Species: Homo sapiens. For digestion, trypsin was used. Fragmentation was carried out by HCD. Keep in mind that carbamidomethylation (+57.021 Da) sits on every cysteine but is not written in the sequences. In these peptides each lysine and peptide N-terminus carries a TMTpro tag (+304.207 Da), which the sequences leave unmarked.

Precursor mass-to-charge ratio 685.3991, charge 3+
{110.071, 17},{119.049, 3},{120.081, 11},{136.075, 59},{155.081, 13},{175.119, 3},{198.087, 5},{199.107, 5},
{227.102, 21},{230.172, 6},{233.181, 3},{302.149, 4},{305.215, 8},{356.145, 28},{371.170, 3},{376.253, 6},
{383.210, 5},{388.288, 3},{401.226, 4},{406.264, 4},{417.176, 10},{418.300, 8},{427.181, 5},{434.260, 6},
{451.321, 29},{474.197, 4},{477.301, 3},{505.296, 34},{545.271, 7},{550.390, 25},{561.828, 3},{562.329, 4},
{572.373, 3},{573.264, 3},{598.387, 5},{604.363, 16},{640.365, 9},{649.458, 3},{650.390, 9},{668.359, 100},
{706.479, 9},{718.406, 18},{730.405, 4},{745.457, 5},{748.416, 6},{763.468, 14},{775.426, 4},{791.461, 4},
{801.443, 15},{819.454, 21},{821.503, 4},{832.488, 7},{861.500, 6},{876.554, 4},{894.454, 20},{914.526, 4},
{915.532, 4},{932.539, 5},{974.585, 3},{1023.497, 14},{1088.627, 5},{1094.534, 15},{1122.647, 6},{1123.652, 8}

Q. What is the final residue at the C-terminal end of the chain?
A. Lysine, written K.

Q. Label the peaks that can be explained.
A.
| m/z | ion |
|---|---|
| 505.30 | b2 |
| 451.32 | y1 |
| 550.39 | y2 |
| 819.45 | b5 |
| 718.41 | b4 |
| 604.36 | b3 |
| 801.44 | b5-H2O |
| 120.08 | imm F |
| 417.18 | int(PGFD) |
| 706.48 | y4 |
| 305.22 | tag ion |
| 376.25 | b1 |
| 1122.65 | y8 |
| 932.54 | b6 |
| 791.46 | a5 |
| 302.15 | int(PGF) |
| 915.53 | b6-H2O iso1 |
| 474.20 | int(PGFDG) |
| 821.50 | y5 |
| 914.53 | b6-H2O |
| 562.33 | y8++ iso1 |
| 561.83 | y8++ |
| 573.26 | int(PGFDGV) |
| 477.30 | a2 |
| 649.46 | y3 |

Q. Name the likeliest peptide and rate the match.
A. AEVNTIPGFDGVVK (prob. 0.99)

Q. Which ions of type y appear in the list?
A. y1, y2, y3, y4, y5 and y8.

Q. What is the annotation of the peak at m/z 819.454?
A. The identity of the m/z 819.454 peak is b5: the first 5 residues (AEVNT), charge 1+.

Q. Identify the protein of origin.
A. Propionyl-CoA carboxylase alpha chain, mitochondrial (PCCA, P05165), residues 187 to 200.

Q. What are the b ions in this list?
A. b1, b2, b3, b4, b5 and b6.